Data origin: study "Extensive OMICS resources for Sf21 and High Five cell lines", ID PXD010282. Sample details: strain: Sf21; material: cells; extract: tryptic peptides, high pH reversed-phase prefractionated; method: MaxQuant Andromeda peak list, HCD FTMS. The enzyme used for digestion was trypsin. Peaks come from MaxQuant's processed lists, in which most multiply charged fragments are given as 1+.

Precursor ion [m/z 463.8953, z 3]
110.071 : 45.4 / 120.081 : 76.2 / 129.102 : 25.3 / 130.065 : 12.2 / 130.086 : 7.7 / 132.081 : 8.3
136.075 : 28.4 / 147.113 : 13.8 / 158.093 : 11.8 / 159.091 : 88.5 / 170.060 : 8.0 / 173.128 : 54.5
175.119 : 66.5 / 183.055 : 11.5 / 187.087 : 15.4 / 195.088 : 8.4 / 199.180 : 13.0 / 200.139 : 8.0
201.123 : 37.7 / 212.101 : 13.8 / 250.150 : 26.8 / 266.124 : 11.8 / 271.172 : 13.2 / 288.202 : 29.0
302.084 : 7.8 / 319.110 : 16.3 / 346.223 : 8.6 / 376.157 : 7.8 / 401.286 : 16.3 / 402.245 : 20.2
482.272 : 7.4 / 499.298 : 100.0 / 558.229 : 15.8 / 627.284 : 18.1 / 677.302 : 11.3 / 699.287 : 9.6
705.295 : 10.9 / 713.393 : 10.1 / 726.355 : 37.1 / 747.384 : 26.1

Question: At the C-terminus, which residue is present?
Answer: The residue is arginine (R).

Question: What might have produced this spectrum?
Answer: YEHGAFWPNLR - secure

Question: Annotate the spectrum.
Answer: 175.119 is y1; 288.202 is y2; 402.245 is y3; 499.298 is y4; 250.150 is y4(2+); 558.229 is b5; 705.295 is b6; 158.093 is y1-NH3; 271.172 is y2-NH3; 482.272 is y4-NH3; 677.302 is a6; 195.088 is HG internal; 212.101 is PN internal; 266.124 is HGA internal; 110.071 is H immonium; 120.081 is F immonium; 136.075 is Y immonium; 159.091 is W immonium

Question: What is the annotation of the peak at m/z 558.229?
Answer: m/z 558.229 is labelled b5, which refers to the first 5 residues (YEHGA), charge 1+.

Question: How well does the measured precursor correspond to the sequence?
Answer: theoretical_mz=463.8948; error=+1.1 ppm.